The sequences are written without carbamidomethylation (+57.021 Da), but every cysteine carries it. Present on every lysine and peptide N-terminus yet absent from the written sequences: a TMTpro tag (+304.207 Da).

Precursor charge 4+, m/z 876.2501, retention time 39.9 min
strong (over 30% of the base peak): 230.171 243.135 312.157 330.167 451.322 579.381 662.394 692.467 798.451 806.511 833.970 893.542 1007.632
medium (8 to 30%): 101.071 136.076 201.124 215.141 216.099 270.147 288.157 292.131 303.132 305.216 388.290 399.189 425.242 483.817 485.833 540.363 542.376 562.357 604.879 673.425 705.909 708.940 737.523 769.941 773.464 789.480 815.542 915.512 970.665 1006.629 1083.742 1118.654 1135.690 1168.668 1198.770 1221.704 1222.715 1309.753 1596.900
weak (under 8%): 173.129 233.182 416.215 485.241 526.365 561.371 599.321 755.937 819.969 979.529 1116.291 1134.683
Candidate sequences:
1. KQTIENSQGAYQEAFDISKK (prob. 0.99)
Formula: C131[13C]28H257N31[15N]8O47
Mass error: +2.6 ppm
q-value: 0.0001
Protein match: 14-3-3 protein theta (Ywhaq, P68254)
Species: Mus musculus
Neutral mass: 3500.971 Da
Residues the ladder does not order: Q2-T3, N6-Q12, S18-K19
Peaks accounted for: 451.322: y1, 970.665: y3, 485.833: y3²⁺, 1083.742: y4, 542.376: y4²⁺, 1198.770: y5, 673.425: y6²⁺, 708.940: y7²⁺, 773.464: y8²⁺, 737.523: b1, 483.817: b3²⁺, 540.363: b4²⁺, 604.879: b5²⁺, 292.131: internal GAY, 101.071: immonium Q, 136.076: immonium Y, 305.216: whole tag

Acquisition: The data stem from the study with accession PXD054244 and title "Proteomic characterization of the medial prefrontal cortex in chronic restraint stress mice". The biological material was derived from Mus musculus. Experimental condition: material: medial prefrontal cortex. Proteins were cut into peptides with trypsin. Tandem mass spectra were obtained on Orbitrap Fusion Lumos.